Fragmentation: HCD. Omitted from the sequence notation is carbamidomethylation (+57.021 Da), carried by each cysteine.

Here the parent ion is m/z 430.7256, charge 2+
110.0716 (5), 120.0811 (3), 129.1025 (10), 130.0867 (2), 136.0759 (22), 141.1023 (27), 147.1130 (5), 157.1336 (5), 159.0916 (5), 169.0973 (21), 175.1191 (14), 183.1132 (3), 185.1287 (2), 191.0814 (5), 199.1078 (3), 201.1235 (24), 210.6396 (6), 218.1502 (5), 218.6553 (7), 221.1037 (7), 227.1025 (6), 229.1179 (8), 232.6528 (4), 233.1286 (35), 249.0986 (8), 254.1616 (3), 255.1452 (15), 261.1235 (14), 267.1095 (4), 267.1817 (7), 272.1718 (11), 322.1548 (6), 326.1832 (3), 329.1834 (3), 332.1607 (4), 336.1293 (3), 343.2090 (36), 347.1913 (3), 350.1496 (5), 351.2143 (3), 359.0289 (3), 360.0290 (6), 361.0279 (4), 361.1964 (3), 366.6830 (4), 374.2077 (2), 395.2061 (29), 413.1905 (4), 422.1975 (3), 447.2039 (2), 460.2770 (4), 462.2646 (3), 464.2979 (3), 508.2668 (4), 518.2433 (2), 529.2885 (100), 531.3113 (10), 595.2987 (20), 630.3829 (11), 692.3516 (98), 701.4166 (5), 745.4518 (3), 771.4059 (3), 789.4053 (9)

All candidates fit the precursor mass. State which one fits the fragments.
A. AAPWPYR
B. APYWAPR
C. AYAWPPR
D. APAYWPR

The answer is B. In terms of matched b and y ions, the counts are 3 for A, 10 for B, 4 for C and 6 for D.

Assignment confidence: very strong, 99%
Ions assigned:
immonium Y 136.08
a2 141.10
immonium W 159.09
b2 169.10
y1 175.12
int. PY-CO 233.13
y2-H2O 254.16
y2-NH3 255.15
int. PY 261.12
y2 272.17
int. YW-CO 322.15
y3-NH3 326.18
b3 332.16
y3 343.21
int. YW 350.15
y6^2 395.21
int. PYW 447.20
b4 518.24
y4 529.29
y5 692.35
y6 789.41